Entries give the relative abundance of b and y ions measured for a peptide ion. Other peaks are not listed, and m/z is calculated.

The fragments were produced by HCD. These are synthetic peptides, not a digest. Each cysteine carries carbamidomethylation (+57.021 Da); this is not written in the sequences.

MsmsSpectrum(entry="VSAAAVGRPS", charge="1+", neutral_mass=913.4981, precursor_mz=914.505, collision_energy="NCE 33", ms2={187.108: (0.03, "b2"), 203.103: (0.33, "y2"), 258.145: (0.10, "b3"), 329.182: (0.29, "b4"), 359.204: (0.06, "y3"), 400.219: (0.87, "b5"), 416.225: (0.12, "y4"), 499.287: (0.21, "b6"), 515.294: (0.06, "y5"), 556.309: (0.04, "b7"), 586.331: (0.07, "y6"), 657.368: (0.05, "y7"), 712.410: (1.00, "b8"), 728.405: (0.05, "y8"), 809.463: (0.15, "b9"), 815.437: (0.02, "y9")})

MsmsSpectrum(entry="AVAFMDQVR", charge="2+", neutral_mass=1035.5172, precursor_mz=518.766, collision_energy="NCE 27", ms2={171.113: (0.61, "b2"), 175.119: (0.05, "y1"), 242.150: (0.28, "b3"), 274.187: (0.02, "y2"), 324.660: (0.03, "y5^2+"), 389.218: (0.04, "b4"), 398.195: (0.08, "y6^2+"), 402.246: (0.08, "y3"), 433.713: (0.05, "y7^2+"), 483.247: (0.01, "y8^2+"), 517.273: (0.24, "y4"), 648.313: (0.55, "y5"), 795.382: (0.45, "y6"), 866.419: (1.00, "y7")})

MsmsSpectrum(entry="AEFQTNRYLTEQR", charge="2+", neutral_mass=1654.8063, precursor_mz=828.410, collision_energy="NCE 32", ms2={175.119: (0.50, "y1"), 201.087: (0.29, "b2"), 303.178: (1.00, "y2"), 348.155: (0.07, "b3"), 432.220: (0.10, "y3"), 533.268: (0.30, "y4"), 540.283: (0.09, "y8^2+"), 590.807: (0.11, "y9^2+"), 646.352: (0.18, "y5"), 654.836: (0.07, "y10^2+"), 728.371: (1.00, "y11^2+"), 809.415: (0.24, "y6"), 847.406: (0.09, "b7"), 1010.469: (0.07, "b8"), 1123.553: (0.10, "b9"), 1224.601: (0.11, "b10"), 1353.643: (0.44, "b11"), 1481.702: (0.16, "b12")})

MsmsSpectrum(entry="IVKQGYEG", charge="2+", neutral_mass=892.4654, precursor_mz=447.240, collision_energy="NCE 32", ms2={205.082: (0.06, "y2"), 213.160: (0.16, "b2"), 341.255: (0.01, "b3"), 368.145: (0.03, "y3"), 469.313: (0.03, "b4"), 526.335: (0.02, "b5"), 553.225: (0.12, "y5"), 681.320: (1.00, "y6"), 689.398: (0.03, "b6"), 780.389: (0.43, "y7")})

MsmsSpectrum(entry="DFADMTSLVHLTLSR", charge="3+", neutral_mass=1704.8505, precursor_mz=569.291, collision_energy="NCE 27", ms2={175.119: (0.04, "y1"), 262.151: (0.03, "y2"), 263.103: (0.34, "b2"), 334.140: (0.06, "b3"), 363.716: (0.07, "y6^2+"), 375.235: (0.02, "y3"), 413.251: (0.02, "y7^2+"), 449.167: (0.04, "b4"), 469.793: (0.06, "y8^2+"), 476.283: (0.03, "y4"), 513.309: (0.14, "y9^2+"), 563.833: (0.29, "y10^2+"), 589.367: (0.08, "y5"), 629.353: (0.26, "y11^2+"), 686.866: (0.52, "y12^2+"), 722.385: (1.00, "y13^2+"), 726.426: (0.23, "y6"), 825.494: (0.18, "y7"), 938.578: (0.04, "y8"), 1025.610: (0.05, "y9"), 1126.658: (0.03, "y10")})

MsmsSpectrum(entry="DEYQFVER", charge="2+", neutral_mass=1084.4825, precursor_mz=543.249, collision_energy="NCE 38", ms2={175.119: (0.46, "y1"), 245.077: (0.49, "b2"), 304.162: (0.21, "y2"), 403.230: (0.30, "y3"), 408.140: (0.04, "b3"), 550.298: (1.00, "y4"), 678.357: (0.67, "y5"), 841.420: (0.64, "y6")})

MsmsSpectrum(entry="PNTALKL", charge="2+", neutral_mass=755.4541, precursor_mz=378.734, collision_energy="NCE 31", ms2={132.102: (0.59, "y1"), 212.103: (0.89, "b2"), 260.197: (1.00, "y2"), 313.151: (0.61, "b3"), 373.281: (0.34, "y3"), 384.188: (0.67, "b4"), 444.318: (0.14, "y4"), 545.366: (0.29, "y5"), 659.409: (0.48, "y6")})